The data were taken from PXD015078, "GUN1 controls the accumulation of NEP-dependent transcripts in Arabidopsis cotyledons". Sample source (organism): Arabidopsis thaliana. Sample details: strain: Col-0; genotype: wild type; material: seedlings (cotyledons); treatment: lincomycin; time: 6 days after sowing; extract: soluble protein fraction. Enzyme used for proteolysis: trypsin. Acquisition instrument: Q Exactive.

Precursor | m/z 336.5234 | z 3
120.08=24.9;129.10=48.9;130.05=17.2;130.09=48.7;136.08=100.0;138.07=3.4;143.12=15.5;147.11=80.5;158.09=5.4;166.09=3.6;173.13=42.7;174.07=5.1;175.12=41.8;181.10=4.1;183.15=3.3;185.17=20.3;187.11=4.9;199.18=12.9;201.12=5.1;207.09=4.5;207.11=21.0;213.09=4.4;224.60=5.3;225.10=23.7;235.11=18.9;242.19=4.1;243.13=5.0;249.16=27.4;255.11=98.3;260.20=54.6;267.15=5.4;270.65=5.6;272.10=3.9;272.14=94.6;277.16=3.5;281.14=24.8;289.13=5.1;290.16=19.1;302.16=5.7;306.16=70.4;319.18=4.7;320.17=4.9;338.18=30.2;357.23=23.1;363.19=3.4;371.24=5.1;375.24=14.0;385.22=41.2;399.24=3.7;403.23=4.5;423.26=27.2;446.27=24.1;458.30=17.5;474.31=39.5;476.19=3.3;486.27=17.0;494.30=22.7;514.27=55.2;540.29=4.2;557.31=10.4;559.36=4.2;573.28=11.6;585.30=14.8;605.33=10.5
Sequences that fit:
1. DRLEAYIK, 99%
Mods: none
Chemical formula: C45H74N12O14
Precursor mass error: +3.6 ppm
Share of listed intensity explained: 58%
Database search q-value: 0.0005
Precursor neutral mass: 1006.548 Da
Assignments: immonium Y 136.08, b2-17 255.11, b2 272.14, y1 147.11, b4 514.27, y2 260.20, y1-18 129.10, y1-17 130.09, b3 385.22, y3 423.26, a3 357.23, y4 494.30, int. AY-28 207.11, int. AY 235.11, a4 486.27, b5 585.30, y5-18 605.33, a5 557.31, int. LE 243.13, y2-18 242.19, int. RLE 399.24